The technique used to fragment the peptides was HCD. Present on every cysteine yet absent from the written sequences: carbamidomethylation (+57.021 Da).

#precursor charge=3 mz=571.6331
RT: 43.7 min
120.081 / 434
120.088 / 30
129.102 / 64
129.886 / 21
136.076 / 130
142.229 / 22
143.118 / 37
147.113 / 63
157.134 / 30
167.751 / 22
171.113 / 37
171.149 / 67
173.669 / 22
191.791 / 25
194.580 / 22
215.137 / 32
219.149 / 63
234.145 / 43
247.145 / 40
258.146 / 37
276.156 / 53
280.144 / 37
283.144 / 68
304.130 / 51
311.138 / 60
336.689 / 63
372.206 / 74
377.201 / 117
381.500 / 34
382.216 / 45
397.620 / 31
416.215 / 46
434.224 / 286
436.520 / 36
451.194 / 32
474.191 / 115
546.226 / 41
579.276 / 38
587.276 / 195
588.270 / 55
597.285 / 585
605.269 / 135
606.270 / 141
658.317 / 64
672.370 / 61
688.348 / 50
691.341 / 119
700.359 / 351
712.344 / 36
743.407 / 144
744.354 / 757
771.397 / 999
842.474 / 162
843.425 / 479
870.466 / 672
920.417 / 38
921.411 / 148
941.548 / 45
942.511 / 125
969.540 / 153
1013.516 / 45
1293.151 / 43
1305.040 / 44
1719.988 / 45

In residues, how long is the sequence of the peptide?
Number of residues: 15.

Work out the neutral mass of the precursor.
From (m/z − 1.00728) × 3 we get 1711.877 Da.

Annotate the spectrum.
147.113 = y1 | 276.156 = y2 | 377.201 = y3 | 434.224 = y4 | 597.285 = y5 | 744.354 = y6 | 843.425 = y7 | 1013.516 = y9 | 474.191 = b4 | 587.276 = b5 | 700.359 = b6 | 771.397 = b7 | 870.466 = b8 | 969.540 = b9 | 129.102 = y1-H2O | 258.146 = y2-H2O | 416.215 = y4-H2O | 579.276 = y5-H2O | 672.370 = a6 | 743.407 = a7 | 842.474 = a8 | 143.118 = internal AV-CO | 171.113 = internal AV | 219.149 = internal VF-CO | 247.145 = internal VF | 283.144 = internal FY-CO | 311.138 = internal FY | 120.081 = immonium F | 136.076 = immonium Y

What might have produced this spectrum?
SDRDLLAVVFYGTEK - 99%

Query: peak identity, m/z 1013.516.
At m/z 1013.516 the ion is y9, which denotes the last 9 residues (AVVFYGTEK), charge 1+.

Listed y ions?
y1, y2, y3, y4, y5, y6, y7 and y9.